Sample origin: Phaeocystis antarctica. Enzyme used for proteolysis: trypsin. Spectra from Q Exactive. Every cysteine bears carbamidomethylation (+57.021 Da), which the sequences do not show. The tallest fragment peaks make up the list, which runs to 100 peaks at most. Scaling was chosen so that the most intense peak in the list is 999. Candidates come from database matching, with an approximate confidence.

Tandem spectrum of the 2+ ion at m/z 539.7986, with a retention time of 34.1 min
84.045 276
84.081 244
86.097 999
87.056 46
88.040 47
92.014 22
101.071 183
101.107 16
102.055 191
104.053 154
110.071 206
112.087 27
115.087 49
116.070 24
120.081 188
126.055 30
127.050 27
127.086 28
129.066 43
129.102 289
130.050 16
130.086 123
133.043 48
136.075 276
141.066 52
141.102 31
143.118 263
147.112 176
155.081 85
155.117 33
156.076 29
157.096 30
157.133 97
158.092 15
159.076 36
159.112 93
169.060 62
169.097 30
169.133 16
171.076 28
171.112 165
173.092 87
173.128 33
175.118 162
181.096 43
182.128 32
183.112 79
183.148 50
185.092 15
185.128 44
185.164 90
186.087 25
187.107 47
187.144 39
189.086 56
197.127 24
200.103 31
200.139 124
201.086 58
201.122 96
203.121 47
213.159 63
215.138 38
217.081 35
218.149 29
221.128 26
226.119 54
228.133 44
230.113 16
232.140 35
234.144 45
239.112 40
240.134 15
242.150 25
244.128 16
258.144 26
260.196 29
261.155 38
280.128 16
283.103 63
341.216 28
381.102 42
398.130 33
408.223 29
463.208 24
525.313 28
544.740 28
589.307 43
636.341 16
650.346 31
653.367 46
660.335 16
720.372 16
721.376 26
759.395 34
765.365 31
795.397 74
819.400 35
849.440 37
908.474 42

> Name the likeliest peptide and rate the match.
VALGQTTFNK, confident, 99%

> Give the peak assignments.
84.05 imm(Q-17)
84.08 imm(K-17)
86.10 imm(L/I)
87.06 imm(N)
101.07 imm(Q)
101.11 imm(K)
120.08 imm(F)
129.10 y1-18
130.09 y1-17
143.12 a2
147.11 y1
171.11 b2
242.15 int. ALG
244.13 y2-17
261.16 y2
341.22 b4
408.22 y3
720.37 y6-18
795.40 y7
908.47 y8

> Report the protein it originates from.
Peptidylprolyl isomerase (PANT1444_LOCUS1481, A0A7S0H6R9), residues 70 to 79.

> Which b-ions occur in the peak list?
b2 and b4.

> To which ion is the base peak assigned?
mz=86.097; ion=imm(L/I); description=the immonium ion of leucine or isoleucine